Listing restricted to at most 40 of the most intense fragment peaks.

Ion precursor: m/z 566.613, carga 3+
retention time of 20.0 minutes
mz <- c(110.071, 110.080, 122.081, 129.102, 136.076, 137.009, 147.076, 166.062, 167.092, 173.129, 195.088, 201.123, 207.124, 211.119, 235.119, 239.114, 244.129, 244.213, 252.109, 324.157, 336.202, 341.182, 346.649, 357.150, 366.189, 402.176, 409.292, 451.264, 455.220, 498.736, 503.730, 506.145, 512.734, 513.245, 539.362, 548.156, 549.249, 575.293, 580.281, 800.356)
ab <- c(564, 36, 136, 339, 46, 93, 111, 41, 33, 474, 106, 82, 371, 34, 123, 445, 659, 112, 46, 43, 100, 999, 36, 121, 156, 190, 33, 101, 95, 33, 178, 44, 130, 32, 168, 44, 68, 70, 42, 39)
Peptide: SINHQYGHSVPHPPQ
Confidence: high
Runners-up: none close
PTMs: none
Chemical formula: C75H108N24O22
Matched intensity: 62%
Cleavages seen: 7 of 14
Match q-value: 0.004
Protein match: PDZ and LIM domain protein 3 isoform X1 (LOC103517780, A0A1S3DG36)
Protein's organism: Diaphorina citri
Stretches of unproven order: S1-I2, N3-Q5, Y6-S9, P11-H12
Peak labels: [(341.182, "y(3)"), (244.129, "y(2)"), (110.071, "imm. H"), (173.129, "a(2)"), (207.124, "PH-CO internal"), (503.730, "b(9)-H2O++"), (512.734, "b(9)++"), (235.119, "PH internal"), (147.076, "y(1)"), (195.088, "GH internal"), (201.123, "b(2)"), (575.293, "y(5)"), (252.109, "NH internal"), (136.076, "imm. Y"), (324.157, "y(3)-NH3"), (580.281, "b(5)"), (167.092, "GH-CO internal")]

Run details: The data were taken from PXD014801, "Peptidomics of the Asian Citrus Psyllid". Sample source (organism): Diaphorina citri. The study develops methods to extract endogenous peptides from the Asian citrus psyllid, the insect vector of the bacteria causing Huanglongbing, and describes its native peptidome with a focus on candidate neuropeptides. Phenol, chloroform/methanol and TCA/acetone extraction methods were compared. No digest: the peptides were measured without adding a protease. Instrument used: Orbitrap Fusion Lumos.